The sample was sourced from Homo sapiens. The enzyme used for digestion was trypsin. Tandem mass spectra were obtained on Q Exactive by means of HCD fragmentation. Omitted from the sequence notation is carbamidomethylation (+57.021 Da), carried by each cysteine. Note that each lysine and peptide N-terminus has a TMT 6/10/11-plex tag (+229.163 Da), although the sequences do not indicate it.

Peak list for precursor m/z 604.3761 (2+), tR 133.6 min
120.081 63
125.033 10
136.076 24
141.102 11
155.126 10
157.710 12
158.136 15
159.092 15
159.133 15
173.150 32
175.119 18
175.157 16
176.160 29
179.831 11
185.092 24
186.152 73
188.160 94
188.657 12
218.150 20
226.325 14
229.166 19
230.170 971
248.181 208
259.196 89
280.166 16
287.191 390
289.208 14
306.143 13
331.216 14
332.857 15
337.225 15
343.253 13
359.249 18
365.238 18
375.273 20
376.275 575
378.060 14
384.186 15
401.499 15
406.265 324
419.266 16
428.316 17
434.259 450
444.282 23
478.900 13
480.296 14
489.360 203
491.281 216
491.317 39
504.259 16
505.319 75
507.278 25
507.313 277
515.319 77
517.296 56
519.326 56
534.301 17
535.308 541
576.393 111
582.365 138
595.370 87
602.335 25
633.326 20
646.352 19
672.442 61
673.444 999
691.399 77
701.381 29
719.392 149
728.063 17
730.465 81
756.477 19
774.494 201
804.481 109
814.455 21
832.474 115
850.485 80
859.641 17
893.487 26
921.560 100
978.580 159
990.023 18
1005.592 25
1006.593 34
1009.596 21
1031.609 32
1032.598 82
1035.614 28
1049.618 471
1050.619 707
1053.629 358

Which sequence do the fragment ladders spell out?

The precursor sits at m/z 604.3761 with charge 2+, so the neutral mass is 1206.738 Da.

Reading the y ions from the C-terminus, with water plus a proton (19.018) as the start:
y1 376.275: +357.257 = K(+229.16)
y2 489.360: +113.085 = L/I
y3 576.393: +87.033 = S
y4 673.444: +97.051 = P
y5 774.494: +101.050 = T
y6 921.560: +147.066 = F
How far from the last y ion to MH+? 286.18 = G with the terminal +229.16

The b ions, taken from the N-terminus, build up from a proton (1.007):
b1 287.191: +286.184 = G with the terminal +229.16
b2 434.259: +147.068 = F
b3 535.308: +101.049 = T
b5 719.392: +184.084 = maybe P + S; order not shown
b6 832.474: +113.082 = L/I
Interval from the last b ion to the full peptide (MH+ less H2O): 357.26 = K(+229.16)

GFTPSLK matches; calculated mass 1206.738 Da. Caveat: nothing in these steps tells L from I.

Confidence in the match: almost certain, 99%
Fragment annotation:
120.081: imm F
185.092: int(PS)
230.170: whole tag
259.196: a1
287.191: b1
337.225: y4 2+
359.249: y1-NH3
376.275: y1
406.265: a2
434.259: b2
489.360: y2
507.313: a3
517.296: b3-H2O
535.308: b3
576.393: y3
595.370: parent-H2O 2+
673.444: y4
691.399: a5
701.381: b5-H2O
719.392: b5
756.477: y5-H2O
774.494: y5
804.481: a6
832.474: b6
921.560: y6